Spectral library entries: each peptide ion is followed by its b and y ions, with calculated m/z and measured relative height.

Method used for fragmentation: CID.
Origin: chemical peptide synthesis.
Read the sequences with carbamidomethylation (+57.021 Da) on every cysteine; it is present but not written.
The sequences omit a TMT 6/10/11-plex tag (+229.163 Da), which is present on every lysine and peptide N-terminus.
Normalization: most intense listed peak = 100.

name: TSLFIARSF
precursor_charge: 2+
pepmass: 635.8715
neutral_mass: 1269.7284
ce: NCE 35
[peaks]
253.118; 8 "y2" | 331.218; 12 "b1" | 409.219; 5 "y3" | 418.250; 13 "b2" | 470.766; 2 "y8 2+"
480.257; 10 "y4" | 509.816; 100 "b7 2+" | 531.334; 22 "b3" | 553.332; 41 "b8 2+" | 593.341; 9 "y5"
678.402; 59 "b4" | 740.409; 20 "y6" | 791.486; 54 "b5" | 853.493; 12 "y7" | 862.524; 31 "b6"
940.525; 34 "y8"
//

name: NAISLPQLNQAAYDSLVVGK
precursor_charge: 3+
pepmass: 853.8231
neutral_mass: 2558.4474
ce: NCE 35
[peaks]
344.213; 2 "b1" | 376.276; 46 "y1" | 415.250; 7 "b2" | 416.279; 2 "y6 2+" | 433.297; 100 "y2"
473.792; 8 "y7 2+" | 528.334; 17 "b3" | 532.366; 71 "y3" | 555.324; 4 "y8 2+" | 615.366; 8 "b4"
626.361; 5 "y10 2+" | 631.434; 46 "y4" | 690.390; 18 "y11 2+" | 728.450; 51 "b5" | 744.518; 6 "y5"
747.412; 6 "y12 2+" | 803.954; 11 "y13 2+" | 825.503; 31 "b6" | 831.550; 51 "y6" | 867.983; 1 "y14 2+"
916.509; 8 "y15 2+" | 946.577; 12 "y7" | 953.562; 6 "b7" | 973.051; 4 "y16 2+" | 1016.567; 4 "y17 2+"
1066.646; 8 "b8" | 1073.109; 2 "y18 2+" | 1108.628; 46 "y19 2+" | 1109.640; 20 "y8" | 1180.677; 6 "y9"
1251.715; 4 "y10" | 1308.747; 2 "b10" | 1379.773; 5 "y11" | 1450.822; 5 "b12" | 1613.885; 4 "b13"
//

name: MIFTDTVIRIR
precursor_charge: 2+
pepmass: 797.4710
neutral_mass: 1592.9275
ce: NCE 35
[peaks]
288.203; 2 "y2" | 361.211; 12 "b1" | 379.256; 1 "y6 2+" | 444.304; 2 "y3" | 474.295; 13 "b2"
557.388; 3 "y4" | 560.827; 1 "y9 2+" | 617.369; 6 "y10 2+" | 621.363; 7 "b3" | 653.873; 9 "b9 2+"
656.457; 3 "y5" | 710.415; 19 "b10 2+" | 722.411; 8 "b4" | 757.504; 93 "y6" | 837.438; 100 "b5"
872.531; 4 "y7" | 938.485; 4 "b6" | 973.579; 4 "y8" | 1037.554; 4 "b7" | 1120.647; 7 "y9"
1150.638; 4 "b8" | 1233.731; 6 "y10" | 1306.739; 6 "b9" | 1419.823; 13 "b10"
//

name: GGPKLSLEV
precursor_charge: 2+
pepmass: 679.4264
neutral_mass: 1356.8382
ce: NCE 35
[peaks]
287.192; 2 "b1" | 344.213; 2 "b2" | 399.766; 8 "b4 2+" | 456.308; 13 "b5 2+" | 499.824; 31 "b6 2+"
556.366; 22 "b7 2+" | 560.329; 2 "y5" | 620.887; 100 "b8 2+" | 798.524; 8 "b4" | 911.608; 2 "b5"
998.640; 1 "b6" | 1014.640; 3 "y7" | 1071.661; 3 "y8" | 1111.724; 1 "b7"
//

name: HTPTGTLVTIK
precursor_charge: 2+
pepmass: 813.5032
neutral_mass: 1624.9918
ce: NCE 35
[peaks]
367.229; 24 "b1" | 376.276; 22 "y1" | 468.277; 34 "b2" | 469.269; 6 "b7 2+" | 489.360; 9 "y2"
518.803; 1 "b8 2+" | 569.327; 2 "b9 2+" | 590.407; 28 "y3" | 630.392; 4 "y10 2+" | 666.377; 3 "b4"
689.476; 13 "y4" | 723.399; 3 "b5" | 802.560; 6 "y5" | 824.446; 1 "b6" | 903.608; 3 "y6"
937.530; 7 "b7" | 960.629; 7 "y7" | 1036.599; 15 "b8" | 1061.677; 5 "y8" | 1137.646; 4 "b9"
1158.729; 100 "y9" | 1250.731; 9 "b10" | 1259.777; 27 "y10"
//

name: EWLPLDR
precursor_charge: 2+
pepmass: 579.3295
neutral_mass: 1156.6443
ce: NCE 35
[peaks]
175.119; 27 "y1" | 290.146; 3 "y2" | 359.213; 29 "b1" | 403.230; 2 "y3" | 500.283; 27 "y4"
545.292; 35 "b2" | 613.367; 13 "y5" | 658.376; 92 "b3" | 755.429; 4 "b4" | 799.446; 38 "y6"
868.513; 19 "b5" | 983.540; 100 "b6"
//

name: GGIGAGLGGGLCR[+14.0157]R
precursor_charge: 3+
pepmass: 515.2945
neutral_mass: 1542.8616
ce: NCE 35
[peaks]
173.121; 1 "y2 2+" | 175.119; 10 "y1" | 253.137; 3 "y3 2+" | 287.192; 4 "b1" | 309.679; 2 "y4 2+"
338.190; 5 "y5 2+" | 344.213; 10 "b2" | 345.236; 4 "y2" | 366.700; 7 "y6 2+" | 395.211; 12 "y7 2+"
451.753; 8 "y8 2+" | 457.297; 22 "b3" | 480.264; 15 "y9 2+" | 505.266; 16 "y3" | 544.293; 13 "y11 2+"
585.356; 22 "b5" | 600.835; 5 "y12 2+" | 618.350; 2 "y4" | 629.346; 11 "y13 2+" | 642.377; 100 "b6"
675.372; 9 "y5" | 685.382; 42 "b13 2+" | 732.393; 1 "y6" | 755.461; 17 "b7" | 789.415; 2 "y7"
812.483; 8 "b8" | 869.504; 3 "b9" | 926.526; 7 "b10" | 1039.610; 4 "b11" | 1199.640; 2 "b12"
//

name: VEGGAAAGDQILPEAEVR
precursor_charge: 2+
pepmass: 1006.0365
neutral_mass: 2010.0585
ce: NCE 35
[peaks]
329.239; 8 "b1" | 403.230; 2 "y3" | 458.281; 23 "b2" | 474.267; 17 "y4" | 515.303; 6 "b3"
572.324; 12 "b4" | 603.310; 2 "y5" | 643.361; 24 "b5" | 700.362; 65 "y6" | 714.398; 29 "b6"
785.435; 26 "b7" | 813.446; 25 "y7" | 842.457; 7 "b8" | 926.531; 8 "y8" | 957.484; 100 "b9"
1054.589; 84 "y9" | 1085.542; 17 "b10" | 1169.616; 5 "y10" | 1198.627; 30 "b11" | 1226.638; 27 "y11"
1297.675; 19 "y12" | 1311.711; 64 "b12" | 1368.712; 18 "y13" | 1439.749; 6 "y14" | 1496.770; 9 "y15"
1537.806; 14 "b14" | 1553.792; 29 "y16" | 1608.843; 3 "b15" | 1682.834; 19 "y17" | 1737.886; 14 "b16"
1836.954; 7 "b17"
//

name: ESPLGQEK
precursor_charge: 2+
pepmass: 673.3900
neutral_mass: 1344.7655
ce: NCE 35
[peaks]
345.703; 2 "y4 2+" | 359.213; 66 "b1" | 376.276; 46 "y1" | 402.245; 2 "y5 2+" | 446.245; 60 "b2"
450.771; 4 "y6 2+" | 494.287; 8 "y7 2+" | 505.318; 20 "y2" | 543.298; 5 "b3" | 633.377; 16 "y3"
656.382; 34 "b4" | 690.398; 41 "y4" | 713.403; 8 "b5" | 803.482; 10 "y5" | 841.462; 17 "b6"
900.535; 100 "y6" | 970.504; 41 "b7" | 987.567; 79 "y7"
//

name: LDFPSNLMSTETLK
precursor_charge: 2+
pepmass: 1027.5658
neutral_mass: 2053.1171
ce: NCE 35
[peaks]
343.254; 19 "b1" | 376.276; 19 "y1" | 458.281; 100 "b2" | 489.360; 7 "y2" | 590.407; 20 "y3"
605.350; 32 "b3" | 676.868; 4 "y10 2+" | 702.402; 4 "b4" | 719.450; 17 "y4" | 725.395; 1 "y11 2+"
789.434; 16 "b5" | 798.929; 6 "y12 2+" | 820.498; 16 "y5" | 856.442; 6 "y13 2+" | 903.477; 25 "b6"
907.530; 25 "y6" | 1016.561; 12 "b7" | 1038.570; 10 "y7" | 1147.602; 16 "b8" | 1151.654; 14 "y8"
1234.634; 9 "b9" | 1265.697; 7 "y9" | 1335.682; 6 "b10" | 1352.729; 10 "y10" | 1449.782; 45 "y11"
1464.724; 10 "b11" | 1565.772; 6 "b12" | 1596.850; 29 "y12" | 1678.856; 7 "b13" | 1711.877; 7 "y13"
//

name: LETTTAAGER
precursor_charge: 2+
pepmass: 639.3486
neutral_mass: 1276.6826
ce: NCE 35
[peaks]
304.162; 2 "y2" | 343.254; 41 "b1" | 361.183; 4 "y3" | 432.220; 11 "y4" | 468.225; 4 "y9 2+"
472.297; 72 "b2" | 503.257; 11 "y5" | 573.345; 26 "b3" | 604.305; 17 "y6" | 674.392; 24 "b4"
705.353; 22 "y7" | 775.440; 26 "b5" | 806.400; 98 "y8" | 846.477; 54 "b6" | 917.514; 72 "b7"
935.443; 100 "y9" | 974.536; 20 "b8" | 1103.578; 80 "b9"
//